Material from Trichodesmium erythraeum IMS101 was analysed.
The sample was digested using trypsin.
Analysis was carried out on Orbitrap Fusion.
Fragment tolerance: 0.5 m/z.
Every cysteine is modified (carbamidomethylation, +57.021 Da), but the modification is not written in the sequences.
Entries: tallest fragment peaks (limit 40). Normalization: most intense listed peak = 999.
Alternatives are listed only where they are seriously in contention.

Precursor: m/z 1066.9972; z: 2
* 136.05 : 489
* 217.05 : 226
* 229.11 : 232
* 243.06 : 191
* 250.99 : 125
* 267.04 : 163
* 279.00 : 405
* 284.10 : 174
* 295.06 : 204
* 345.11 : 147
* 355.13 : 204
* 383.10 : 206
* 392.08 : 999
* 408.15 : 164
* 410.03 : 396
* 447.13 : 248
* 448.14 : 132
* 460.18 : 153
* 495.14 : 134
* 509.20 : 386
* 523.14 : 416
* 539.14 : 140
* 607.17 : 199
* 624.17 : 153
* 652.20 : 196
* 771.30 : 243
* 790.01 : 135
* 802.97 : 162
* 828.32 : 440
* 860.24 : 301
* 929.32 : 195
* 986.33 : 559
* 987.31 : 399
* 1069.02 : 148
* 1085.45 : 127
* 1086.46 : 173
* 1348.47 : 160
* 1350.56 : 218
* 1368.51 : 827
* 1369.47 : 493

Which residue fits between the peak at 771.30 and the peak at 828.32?
A residue mass of 57.02, that of glycine (G), matches the observed gap of 57.02.

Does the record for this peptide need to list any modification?
No modification to report.

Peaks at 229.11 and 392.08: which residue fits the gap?
Gap 162.97: tyrosine (Y), residue mass 163.06.

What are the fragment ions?
y4 (509.20), y5 +D (624.17), y6 +F (771.30), y7 +G (828.32), y8 +T (929.32), y9 +G (986.33), y10 +V (1085.45), y13 +PGE (1368.51), b2 +ID (229.11), b3 +Y (392.08), b4 +M (523.14), y2-NH3 (217.05), y3-NH3 (345.11), y5-NH3 (607.17), y13-H2O (1350.56), a4 (495.14), imm(Y) (136.05), y9 13C (987.31), y13 13C (1369.47)

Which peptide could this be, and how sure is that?
IDYMIEPGEVGTGFDFQSK 0.99

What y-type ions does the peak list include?
y4, y5, y6, y7, y8, y9, y10 and y13.

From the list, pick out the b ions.
b2, b3 and b4.

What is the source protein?
Elongation factor G 2 (fusA2, Q10W80), residues 507 to 525.